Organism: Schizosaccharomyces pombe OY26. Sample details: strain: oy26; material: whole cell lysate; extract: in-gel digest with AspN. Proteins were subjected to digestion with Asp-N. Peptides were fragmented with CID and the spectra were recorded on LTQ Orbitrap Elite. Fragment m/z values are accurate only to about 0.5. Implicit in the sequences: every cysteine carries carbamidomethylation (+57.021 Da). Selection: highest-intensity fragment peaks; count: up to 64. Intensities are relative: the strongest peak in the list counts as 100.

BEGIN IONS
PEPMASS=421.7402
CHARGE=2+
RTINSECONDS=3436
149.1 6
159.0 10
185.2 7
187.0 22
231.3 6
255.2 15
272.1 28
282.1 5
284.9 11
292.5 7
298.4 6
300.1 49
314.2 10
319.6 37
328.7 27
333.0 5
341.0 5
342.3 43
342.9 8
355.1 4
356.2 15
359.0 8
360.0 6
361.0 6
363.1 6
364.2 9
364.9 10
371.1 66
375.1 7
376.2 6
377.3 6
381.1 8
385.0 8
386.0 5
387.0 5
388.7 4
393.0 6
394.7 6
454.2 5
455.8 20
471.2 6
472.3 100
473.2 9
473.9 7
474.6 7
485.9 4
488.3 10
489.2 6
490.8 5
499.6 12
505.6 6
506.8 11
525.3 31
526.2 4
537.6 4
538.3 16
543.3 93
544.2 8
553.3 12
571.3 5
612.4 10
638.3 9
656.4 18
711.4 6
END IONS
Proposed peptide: DALATVPR (secure)
PTMs: none; Formula: C36H63N11O12; Observed mass: 841.466 Da; Residues whose order the peaks leave open: T5-V6, P7-R8
Assignments: 159.0 [a2] | 187.0 [b2] | 272.1 [y2 or a3] | 282.1 [b3-H2O] | 300.1 [b3] | 328.7 [y6²⁺] | 364.2 [y7²⁺] | 371.1 [b4 or y3] | 472.3 [y4] | 473.2 [y4 M+1] | 543.3 [y5] | 544.2 [y5 M+1] | 553.3 [b6-H2O] | 571.3 [b6] | 638.3 [y6-H2O] | 656.4 [y6]